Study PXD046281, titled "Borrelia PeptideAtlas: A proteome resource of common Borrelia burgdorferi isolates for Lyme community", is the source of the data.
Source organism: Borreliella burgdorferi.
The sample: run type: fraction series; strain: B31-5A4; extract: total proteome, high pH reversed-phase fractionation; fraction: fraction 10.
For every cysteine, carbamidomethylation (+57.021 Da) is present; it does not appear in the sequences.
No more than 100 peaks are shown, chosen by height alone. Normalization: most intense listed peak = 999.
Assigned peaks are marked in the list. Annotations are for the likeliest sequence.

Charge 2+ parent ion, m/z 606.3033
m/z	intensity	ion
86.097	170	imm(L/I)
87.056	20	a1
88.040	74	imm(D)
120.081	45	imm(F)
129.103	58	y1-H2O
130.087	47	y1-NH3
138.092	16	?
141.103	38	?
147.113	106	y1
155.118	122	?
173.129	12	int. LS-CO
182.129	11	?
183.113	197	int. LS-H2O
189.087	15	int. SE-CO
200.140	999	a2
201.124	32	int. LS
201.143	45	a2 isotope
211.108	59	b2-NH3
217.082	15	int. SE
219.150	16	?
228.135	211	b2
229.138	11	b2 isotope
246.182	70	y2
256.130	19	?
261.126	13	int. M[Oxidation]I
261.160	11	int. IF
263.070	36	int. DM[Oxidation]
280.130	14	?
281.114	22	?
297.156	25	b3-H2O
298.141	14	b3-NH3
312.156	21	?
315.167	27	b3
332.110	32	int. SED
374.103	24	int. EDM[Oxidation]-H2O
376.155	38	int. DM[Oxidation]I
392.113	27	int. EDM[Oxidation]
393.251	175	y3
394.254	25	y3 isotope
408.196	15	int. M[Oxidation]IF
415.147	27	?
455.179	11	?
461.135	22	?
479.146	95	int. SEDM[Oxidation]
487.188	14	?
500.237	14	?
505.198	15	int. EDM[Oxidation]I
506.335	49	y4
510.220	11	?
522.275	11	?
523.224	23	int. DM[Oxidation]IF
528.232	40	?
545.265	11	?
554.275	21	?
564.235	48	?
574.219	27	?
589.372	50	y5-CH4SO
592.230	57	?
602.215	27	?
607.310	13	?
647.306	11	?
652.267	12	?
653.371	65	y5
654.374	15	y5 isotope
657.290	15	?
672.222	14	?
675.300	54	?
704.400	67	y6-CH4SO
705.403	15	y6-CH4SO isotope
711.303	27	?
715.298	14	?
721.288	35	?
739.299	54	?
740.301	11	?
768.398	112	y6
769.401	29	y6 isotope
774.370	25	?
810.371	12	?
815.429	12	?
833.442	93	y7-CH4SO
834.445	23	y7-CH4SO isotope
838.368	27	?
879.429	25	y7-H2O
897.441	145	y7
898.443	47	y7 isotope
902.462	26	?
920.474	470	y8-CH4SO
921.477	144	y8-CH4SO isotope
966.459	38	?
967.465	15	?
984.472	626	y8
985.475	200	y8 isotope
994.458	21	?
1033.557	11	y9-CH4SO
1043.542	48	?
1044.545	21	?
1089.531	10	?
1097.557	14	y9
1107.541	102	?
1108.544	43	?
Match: NLSEDM[Oxidation]IFVK, 99%
Elemental formula: C53H86N12O18S
Calculated mass: 1210.5904 Da
Matched intensity: 80%
Backbone bonds with an ion: 9 of 9
Stretches of unproven order: none